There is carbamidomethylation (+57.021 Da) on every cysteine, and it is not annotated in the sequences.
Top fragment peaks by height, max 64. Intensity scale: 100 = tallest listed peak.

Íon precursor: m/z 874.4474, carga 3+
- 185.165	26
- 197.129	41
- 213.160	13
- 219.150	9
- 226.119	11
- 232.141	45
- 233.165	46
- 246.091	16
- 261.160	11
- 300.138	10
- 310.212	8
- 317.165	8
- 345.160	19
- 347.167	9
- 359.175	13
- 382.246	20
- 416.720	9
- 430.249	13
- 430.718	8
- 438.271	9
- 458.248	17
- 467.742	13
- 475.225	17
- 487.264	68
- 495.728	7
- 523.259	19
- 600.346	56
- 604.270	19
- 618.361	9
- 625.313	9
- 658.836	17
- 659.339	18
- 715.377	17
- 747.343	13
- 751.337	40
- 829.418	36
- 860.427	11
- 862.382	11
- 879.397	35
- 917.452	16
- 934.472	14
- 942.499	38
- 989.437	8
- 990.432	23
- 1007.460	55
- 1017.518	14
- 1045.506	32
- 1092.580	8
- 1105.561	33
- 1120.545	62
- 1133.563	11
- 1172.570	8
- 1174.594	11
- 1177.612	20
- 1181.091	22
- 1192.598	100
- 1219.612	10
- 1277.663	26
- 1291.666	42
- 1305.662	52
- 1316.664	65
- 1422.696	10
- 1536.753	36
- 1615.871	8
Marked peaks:
mz,ion
232.141,y2
233.165,a2
261.160,b2
310.212,PVI internal
347.167,y3
438.271,QPVI internal
475.225,y4
604.270,y5
658.836,y11++
659.339,y11++ isotope
747.343,PYRDTN internal
751.337,y6
862.382,y7-NH3
879.397,y7
989.437,y8-H2O
990.432,y8-NH3
1007.460,y8
1120.545,y9
1172.570,y20-NH3++
1177.612,b10
1181.091,y20++
1219.612,y10
1277.663,a11
1305.662,b11
1316.664,y11
Shortlist:
* FLPYRDTNLGQPVIQQFEQDGR	confident, 99%
Modified residues: none
Bond coverage: 12 of 21
Organism: Mus musculus

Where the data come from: The sample material stems from Mus musculus. Enzymatic digestion was performed using trypsin. Acquired on Q Exactive.